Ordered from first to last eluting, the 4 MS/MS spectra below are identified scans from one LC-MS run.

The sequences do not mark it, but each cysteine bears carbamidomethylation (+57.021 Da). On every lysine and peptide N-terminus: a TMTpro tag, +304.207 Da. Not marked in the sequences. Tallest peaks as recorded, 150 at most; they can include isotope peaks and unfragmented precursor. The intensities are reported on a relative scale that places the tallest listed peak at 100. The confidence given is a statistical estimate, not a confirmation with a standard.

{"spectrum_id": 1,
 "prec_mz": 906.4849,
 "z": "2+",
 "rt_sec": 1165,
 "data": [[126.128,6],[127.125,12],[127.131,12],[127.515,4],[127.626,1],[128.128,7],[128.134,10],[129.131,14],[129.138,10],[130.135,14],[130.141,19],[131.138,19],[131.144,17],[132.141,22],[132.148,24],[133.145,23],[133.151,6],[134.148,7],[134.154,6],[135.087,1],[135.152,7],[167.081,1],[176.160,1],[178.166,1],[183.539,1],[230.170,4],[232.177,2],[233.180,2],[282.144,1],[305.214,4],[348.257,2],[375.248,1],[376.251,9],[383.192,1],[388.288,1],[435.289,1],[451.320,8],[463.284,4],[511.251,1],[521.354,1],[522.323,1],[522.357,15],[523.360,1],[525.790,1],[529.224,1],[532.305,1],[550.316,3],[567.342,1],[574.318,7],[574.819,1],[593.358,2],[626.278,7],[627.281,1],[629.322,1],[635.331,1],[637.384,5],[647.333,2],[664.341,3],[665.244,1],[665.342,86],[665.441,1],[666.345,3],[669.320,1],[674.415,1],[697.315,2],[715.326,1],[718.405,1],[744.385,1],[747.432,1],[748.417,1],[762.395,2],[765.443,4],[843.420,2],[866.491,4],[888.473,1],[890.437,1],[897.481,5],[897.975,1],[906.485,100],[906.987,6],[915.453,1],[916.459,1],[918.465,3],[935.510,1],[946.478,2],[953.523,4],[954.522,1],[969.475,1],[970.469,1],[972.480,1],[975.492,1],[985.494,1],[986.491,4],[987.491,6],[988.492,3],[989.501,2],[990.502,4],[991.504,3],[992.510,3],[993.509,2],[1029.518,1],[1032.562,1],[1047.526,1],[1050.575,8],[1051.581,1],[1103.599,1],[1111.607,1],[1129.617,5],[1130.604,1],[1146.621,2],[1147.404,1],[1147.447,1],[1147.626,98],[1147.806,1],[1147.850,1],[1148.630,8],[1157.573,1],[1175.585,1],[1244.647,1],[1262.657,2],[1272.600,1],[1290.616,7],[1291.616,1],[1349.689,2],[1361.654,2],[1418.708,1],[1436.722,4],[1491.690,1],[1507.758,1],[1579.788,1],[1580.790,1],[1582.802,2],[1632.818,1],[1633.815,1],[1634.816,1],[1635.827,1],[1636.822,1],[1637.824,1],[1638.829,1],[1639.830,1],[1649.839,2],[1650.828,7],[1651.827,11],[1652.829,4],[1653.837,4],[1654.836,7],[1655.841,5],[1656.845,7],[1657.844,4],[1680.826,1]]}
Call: ASSDPPSTQDAK - 0.99
Peak assignments: y_1 = 451.320 | y_2 = 522.357 | y_3 = 637.384 | y_4 = 765.443 | y_5 = 866.491 | y_6 = 953.523 | y_7 = 1050.575 | y_7^2 = 525.790 | y_8 = 1147.626 | y_8^2 = 574.318 | y_9 = 1262.657 | y_10 = 1349.689 | y_11 = 1436.722 | b_1 = 376.251 | b_2 = 463.284 | b_3 = 550.316 | b_4 = 665.342 | b_5 = 762.395 | b_7 = 946.478 | b_8 = 1047.526 | b_9 = 1175.585 | b_10 = 1290.616 | b_11 = 1361.654 | y_4-H2O = 747.432 | y_4-NH3 = 748.417 | y_6-H2O = 935.510 | y_7-H2O = 1032.562 | y_8-H2O = 1129.617 | y_8-NH3 = 1130.604 | y_9-H2O = 1244.647 | y_11-H2O = 1418.708 | b_3-H2O = 532.305 | b_4-H2O = 647.333 | b_5-H2O = 744.385 | b_8-H2O = 1029.518 | b_9-H2O = 1157.573 | b_10-H2O = 1272.600 | a_1 = 348.257 | a_2 = 435.289 | a_3 = 522.323 | precursor-H2O^2 = 897.481 | precursor^2 = 906.485 | int(PPS) = 282.144 | int(PPST) = 383.192 | int(PPSTQ) = 511.251 | int(PSTQD) = 529.224 | int(PPSTQD) = 626.278 | whole tag = 305.214 | reporter ion = 126.128 | reporter ion = 127.125 | reporter ion = 127.131 | reporter ion = 128.128 | reporter ion = 128.134 | reporter ion = 129.131 | reporter ion = 129.138 | reporter ion = 130.135 | reporter ion = 130.141 | reporter ion = 131.138 | reporter ion = 131.144 | reporter ion = 132.141 | reporter ion = 132.148 | reporter ion = 133.145 | reporter ion = 133.151 | reporter ion = 134.148 | reporter ion = 134.154 | reporter ion = 135.152 | y_2 M+1 = 523.360 | y_8^2 M+1 = 574.819 | int(PPSTQD) M+1 = 627.281 | b_4 M+1 = 666.345 | precursor-H2O^2 M+1 = 897.975 | precursor^2 M+1 = 906.987 | y_6 M+1 = 954.522 | y_7 M+1 = 1051.581 | y_8 M+1 = 1148.630 | b_10 M+1 = 1291.616

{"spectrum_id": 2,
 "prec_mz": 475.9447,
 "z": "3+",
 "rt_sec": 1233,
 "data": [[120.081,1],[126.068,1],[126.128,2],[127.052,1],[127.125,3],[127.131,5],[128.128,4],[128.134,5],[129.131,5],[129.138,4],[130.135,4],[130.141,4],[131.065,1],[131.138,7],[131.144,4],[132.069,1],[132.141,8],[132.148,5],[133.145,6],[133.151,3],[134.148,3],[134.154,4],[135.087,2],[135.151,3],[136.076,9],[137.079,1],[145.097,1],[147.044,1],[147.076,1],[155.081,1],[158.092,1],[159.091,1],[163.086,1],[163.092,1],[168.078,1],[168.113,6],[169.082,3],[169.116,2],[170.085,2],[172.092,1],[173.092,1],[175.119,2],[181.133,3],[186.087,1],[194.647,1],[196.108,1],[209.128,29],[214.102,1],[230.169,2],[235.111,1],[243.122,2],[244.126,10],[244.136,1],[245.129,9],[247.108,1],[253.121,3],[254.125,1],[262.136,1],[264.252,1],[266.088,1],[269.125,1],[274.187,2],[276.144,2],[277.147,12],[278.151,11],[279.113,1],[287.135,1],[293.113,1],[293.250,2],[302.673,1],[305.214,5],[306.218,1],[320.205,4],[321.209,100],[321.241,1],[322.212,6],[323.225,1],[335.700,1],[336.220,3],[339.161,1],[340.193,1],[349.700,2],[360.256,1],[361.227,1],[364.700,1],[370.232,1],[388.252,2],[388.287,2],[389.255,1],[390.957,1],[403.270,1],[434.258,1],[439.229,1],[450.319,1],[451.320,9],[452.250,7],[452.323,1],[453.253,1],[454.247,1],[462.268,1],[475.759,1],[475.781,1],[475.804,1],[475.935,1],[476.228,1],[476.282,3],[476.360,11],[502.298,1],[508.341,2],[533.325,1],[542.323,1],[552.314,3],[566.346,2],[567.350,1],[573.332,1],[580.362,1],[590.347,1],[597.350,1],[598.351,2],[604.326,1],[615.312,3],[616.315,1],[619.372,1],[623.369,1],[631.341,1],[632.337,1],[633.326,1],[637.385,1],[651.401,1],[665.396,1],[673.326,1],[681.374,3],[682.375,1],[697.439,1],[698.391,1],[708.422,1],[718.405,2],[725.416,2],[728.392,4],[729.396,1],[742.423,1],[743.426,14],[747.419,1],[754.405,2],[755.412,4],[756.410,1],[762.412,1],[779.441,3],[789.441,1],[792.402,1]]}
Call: EVGQAEGK - 0.90
Peak assignments: y_1 = 451.320 | y_2 = 508.341 | y_3 = 637.385 | y_4 = 708.422 | b_1 = 434.258 | b_2 = 533.325 | b_3 = 590.347 | b_4 = 718.405 | b_5 = 789.441 | y_3-H2O = 619.372 | whole tag = 305.214 | reporter ion = 126.128 | reporter ion = 127.125 | reporter ion = 127.131 | reporter ion = 128.128 | reporter ion = 128.134 | reporter ion = 129.131 | reporter ion = 129.138 | reporter ion = 130.135 | reporter ion = 130.141 | reporter ion = 131.138 | reporter ion = 131.144 | reporter ion = 132.141 | reporter ion = 132.148 | reporter ion = 133.145 | reporter ion = 133.151 | reporter ion = 134.148 | reporter ion = 134.154 | reporter ion = 135.151 | whole tag M+1 = 306.218 | y_1 M+1 = 452.323

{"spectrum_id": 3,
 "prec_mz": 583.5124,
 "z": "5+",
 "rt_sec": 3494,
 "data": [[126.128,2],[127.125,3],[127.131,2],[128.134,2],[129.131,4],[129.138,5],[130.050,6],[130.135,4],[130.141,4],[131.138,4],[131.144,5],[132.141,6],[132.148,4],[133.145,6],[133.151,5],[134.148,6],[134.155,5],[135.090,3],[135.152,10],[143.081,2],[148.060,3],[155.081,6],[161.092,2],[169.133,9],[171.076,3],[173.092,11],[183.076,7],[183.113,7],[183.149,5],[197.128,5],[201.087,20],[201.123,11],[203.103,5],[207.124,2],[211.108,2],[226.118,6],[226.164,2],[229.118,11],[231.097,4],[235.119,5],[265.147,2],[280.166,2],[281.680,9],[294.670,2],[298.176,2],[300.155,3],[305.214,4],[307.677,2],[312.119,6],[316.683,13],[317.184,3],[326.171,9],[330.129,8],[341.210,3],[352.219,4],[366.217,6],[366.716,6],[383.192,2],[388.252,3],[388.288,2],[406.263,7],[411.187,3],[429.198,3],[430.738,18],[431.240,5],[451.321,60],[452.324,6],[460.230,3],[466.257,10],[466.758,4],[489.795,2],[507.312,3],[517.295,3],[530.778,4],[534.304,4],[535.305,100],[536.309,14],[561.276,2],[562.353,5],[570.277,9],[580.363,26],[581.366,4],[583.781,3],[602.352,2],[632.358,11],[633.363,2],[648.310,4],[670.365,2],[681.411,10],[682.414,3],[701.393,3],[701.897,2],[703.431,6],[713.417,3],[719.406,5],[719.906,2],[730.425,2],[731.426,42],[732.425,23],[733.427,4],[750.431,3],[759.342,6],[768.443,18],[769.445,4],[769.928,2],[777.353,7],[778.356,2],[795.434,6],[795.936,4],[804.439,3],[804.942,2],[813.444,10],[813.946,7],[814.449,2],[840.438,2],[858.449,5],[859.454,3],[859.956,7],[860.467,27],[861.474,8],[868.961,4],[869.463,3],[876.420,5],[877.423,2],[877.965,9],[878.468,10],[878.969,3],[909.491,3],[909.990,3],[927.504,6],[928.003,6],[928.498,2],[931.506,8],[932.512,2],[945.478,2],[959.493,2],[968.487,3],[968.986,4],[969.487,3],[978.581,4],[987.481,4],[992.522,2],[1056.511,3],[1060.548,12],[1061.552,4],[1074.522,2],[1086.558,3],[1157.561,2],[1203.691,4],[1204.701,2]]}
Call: TEPVEAEVESTPHPQPLSTEK - 0.99
Peak assignments: y_1 = 451.321 | y_1^2 = 226.164 | y_2 = 580.363 | y_3 = 681.411 | y_3^2 = 341.210 | y_4 = 768.443 | y_6 = 978.581 | y_6^2 = 489.795 | y_8 = 1203.691 | y_8^2 = 602.352 | y_10^2 = 719.406 | y_11^2 = 769.928 | y_12^2 = 813.444 | y_13^2 = 877.965 | y_14^2 = 927.504 | b_1 = 406.263 | b_2 = 535.305 | b_3 = 632.358 | b_4 = 731.426 | b_5 = 860.467 | b_6 = 931.506 | b_7 = 1060.548 | b_15^2 = 968.487 | y_2-H2O = 562.353 | y_2-H2O^2 = 281.680 | y_4-H2O = 750.431 | y_12-H2O^2 = 804.439 | y_13-H2O^2 = 868.961 | b_2-H2O = 517.295 | b_4-H2O = 713.417 | a_2 = 507.312 | a_4 = 703.431 | int(PV-CO) = 169.133 | int(EA-CO) = 173.092 | int(EA-H2O) = 183.076 | int(LS-H2O) = 183.113 | int(PV) = 197.128 | int(EA) = 201.087 | int(LS) = 201.123 | int(TE-CO) = 203.103 | int(PH-CO) = 207.124 | int(VE-H2O) = 211.108 | int(PQ) = 226.118 | int(VE) = 229.118 | int(TE) = 231.097 | int(PH) = 235.119 | int(PLS-H2O) = 280.166 | int(PLS) = 298.176 | int(VEA) = 300.155 | int(EAE-H2O) = 312.119 | int(EPV) = 326.171 | int(EAE) = 330.129 | int(VEAE) = 429.198 | int(PHPQ) = 460.230 | int(PHPQPL) = 670.365 | whole tag = 305.214 | reporter ion = 126.128 | reporter ion = 127.125 | reporter ion = 127.131 | reporter ion = 128.134 | reporter ion = 129.131 | reporter ion = 129.138 | reporter ion = 130.135 | reporter ion = 130.141 | reporter ion = 131.138 | reporter ion = 131.144 | reporter ion = 132.141 | reporter ion = 132.148 | reporter ion = 133.145 | reporter ion = 133.151 | reporter ion = 134.148 | reporter ion = 134.155 | reporter ion = 135.152 | y_1 M+1 = 452.324 | b_2 M+1 = 536.309 | y_2 M+1 = 581.366 | b_3 M+1 = 633.363 | y_3 M+1 = 682.414 | y_10^2 M+1 = 719.906 | b_4 M+1 = 732.425 | b_4 M+2 = 733.427 | y_4 M+1 = 769.445 | y_12-H2O^2 M+1 = 804.942 | y_12^2 M+1 = 813.946 | y_12^2 M+2 = 814.449 | b_5 M+1 = 861.474 | y_13-H2O^2 M+1 = 869.463 | y_13^2 M+1 = 878.468 | y_13^2 M+2 = 878.969 | y_14^2 M+1 = 928.003 | y_14^2 M+2 = 928.498 | b_6 M+1 = 932.512 | b_15^2 M+1 = 968.986 | b_15^2 M+2 = 969.487 | b_7 M+1 = 1061.552 | y_8 M+1 = 1204.701

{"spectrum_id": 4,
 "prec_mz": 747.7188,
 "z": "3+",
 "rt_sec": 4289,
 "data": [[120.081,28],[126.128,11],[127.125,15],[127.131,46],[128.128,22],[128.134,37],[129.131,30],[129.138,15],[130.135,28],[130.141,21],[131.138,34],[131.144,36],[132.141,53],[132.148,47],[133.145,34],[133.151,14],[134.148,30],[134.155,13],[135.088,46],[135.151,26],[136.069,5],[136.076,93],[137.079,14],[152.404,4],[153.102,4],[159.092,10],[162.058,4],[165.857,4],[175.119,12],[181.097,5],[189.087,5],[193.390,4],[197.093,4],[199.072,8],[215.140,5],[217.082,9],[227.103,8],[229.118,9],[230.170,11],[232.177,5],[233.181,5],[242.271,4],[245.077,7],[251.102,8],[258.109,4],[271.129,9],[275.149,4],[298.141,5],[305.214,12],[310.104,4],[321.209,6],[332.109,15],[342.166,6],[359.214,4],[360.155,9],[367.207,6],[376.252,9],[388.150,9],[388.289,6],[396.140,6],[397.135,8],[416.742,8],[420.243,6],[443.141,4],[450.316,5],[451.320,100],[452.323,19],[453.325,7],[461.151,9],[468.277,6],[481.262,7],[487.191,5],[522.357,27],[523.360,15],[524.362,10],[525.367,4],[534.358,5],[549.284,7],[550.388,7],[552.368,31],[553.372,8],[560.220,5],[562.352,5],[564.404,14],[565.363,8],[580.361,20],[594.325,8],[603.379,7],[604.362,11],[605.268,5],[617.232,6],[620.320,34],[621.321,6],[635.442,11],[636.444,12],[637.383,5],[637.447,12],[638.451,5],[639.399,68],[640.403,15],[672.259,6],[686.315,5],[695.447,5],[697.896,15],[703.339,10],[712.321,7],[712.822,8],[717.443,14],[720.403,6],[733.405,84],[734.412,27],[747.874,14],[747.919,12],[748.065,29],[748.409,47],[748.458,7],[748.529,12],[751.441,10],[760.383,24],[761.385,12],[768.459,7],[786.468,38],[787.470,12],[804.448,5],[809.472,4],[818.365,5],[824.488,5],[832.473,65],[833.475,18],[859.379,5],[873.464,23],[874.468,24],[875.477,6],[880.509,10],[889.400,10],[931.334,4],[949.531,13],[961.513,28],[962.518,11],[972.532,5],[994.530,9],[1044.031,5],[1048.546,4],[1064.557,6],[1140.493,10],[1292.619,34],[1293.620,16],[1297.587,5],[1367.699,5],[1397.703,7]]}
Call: DEALVESEDYFSTK - 0.99
Peak assignments: y_1 = 451.320 | y_2 = 552.368 | y_3 = 639.399 | y_4 = 786.468 | y_5 = 949.531 | y_6 = 1064.557 | b_1 = 420.243 | b_2 = 549.284 | b_3 = 620.320 | b_4 = 733.405 | b_5 = 832.473 | b_6 = 961.513 | b_7 = 1048.546 | b_9 = 1292.619 | y_2-H2O = 534.358 | y_4-H2O = 768.459 | int(ST) = 189.087 | int(ES-H2O) = 199.072 | int(ES) = 217.082 | int(VE) = 229.118 | int(ED) = 245.077 | int(SED) = 332.109 | int(ESED) = 461.151 | imm. F = 120.081 | imm. Y = 136.076 | whole tag = 305.214 | reporter ion = 126.128 | reporter ion = 127.125 | reporter ion = 127.131 | reporter ion = 128.128 | reporter ion = 128.134 | reporter ion = 129.131 | reporter ion = 129.138 | reporter ion = 130.135 | reporter ion = 130.141 | reporter ion = 131.138 | reporter ion = 131.144 | reporter ion = 132.141 | reporter ion = 132.148 | reporter ion = 133.145 | reporter ion = 133.151 | reporter ion = 134.148 | reporter ion = 134.155 | reporter ion = 135.151 | imm. Y M+1 = 137.079 | y_1 M+1 = 452.323 | y_1 M+2 = 453.325 | y_2 M+1 = 553.372 | b_3 M+1 = 621.321 | y_3 M+1 = 640.403 | b_4 M+1 = 734.412 | y_4 M+1 = 787.470 | b_5 M+1 = 833.475 | b_6 M+1 = 962.518 | b_9 M+1 = 1293.620

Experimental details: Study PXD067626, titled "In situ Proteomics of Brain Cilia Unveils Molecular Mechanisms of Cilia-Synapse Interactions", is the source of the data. The specimen is from Mus musculus. Experimental condition: extract: streptavidin-enriched biotinylated proteins; fraction: fraction 3. Digestion of the proteins employed trypsin. Precursor fragmentation: HCD.